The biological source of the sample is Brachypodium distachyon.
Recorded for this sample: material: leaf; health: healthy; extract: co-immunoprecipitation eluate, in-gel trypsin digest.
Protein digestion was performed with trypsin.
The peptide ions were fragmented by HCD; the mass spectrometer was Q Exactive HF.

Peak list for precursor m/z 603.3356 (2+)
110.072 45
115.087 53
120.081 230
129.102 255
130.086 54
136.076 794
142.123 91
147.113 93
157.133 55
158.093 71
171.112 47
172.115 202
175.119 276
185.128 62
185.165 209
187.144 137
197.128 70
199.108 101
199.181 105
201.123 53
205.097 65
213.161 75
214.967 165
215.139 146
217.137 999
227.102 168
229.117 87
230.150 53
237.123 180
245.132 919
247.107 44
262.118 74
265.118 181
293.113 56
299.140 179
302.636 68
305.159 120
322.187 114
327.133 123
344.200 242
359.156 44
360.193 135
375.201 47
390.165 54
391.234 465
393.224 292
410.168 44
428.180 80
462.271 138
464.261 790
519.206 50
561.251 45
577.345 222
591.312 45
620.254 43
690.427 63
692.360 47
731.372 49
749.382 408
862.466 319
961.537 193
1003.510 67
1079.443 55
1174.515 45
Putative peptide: MLVIGTEAPFK
Assignment confidence: 99%
Modifications: none
Chemical formula: C56H92N12O15S
Theoretical neutral mass: 1204.6526 Da
Mass error: +3.4 ppm
Cleavages seen: 8 of 10
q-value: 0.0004
Source protein: Elongation factor 1-gamma 2 (LOC100832936, I1GXU5)
Residues: 339-349
Order taken from the database: M1-L2, P9-F10
Assigned peaks:
147.113 y1
391.234 y3
462.271 y4
591.312 y5
692.360 y6
749.382 y7
862.466 y8
961.537 y9
245.132 b2
344.200 b3
129.102 y1-H2O
130.086 y1-NH3
731.372 y7-H2O
217.137 a2
359.156 int(GTEA)
120.081 immonium F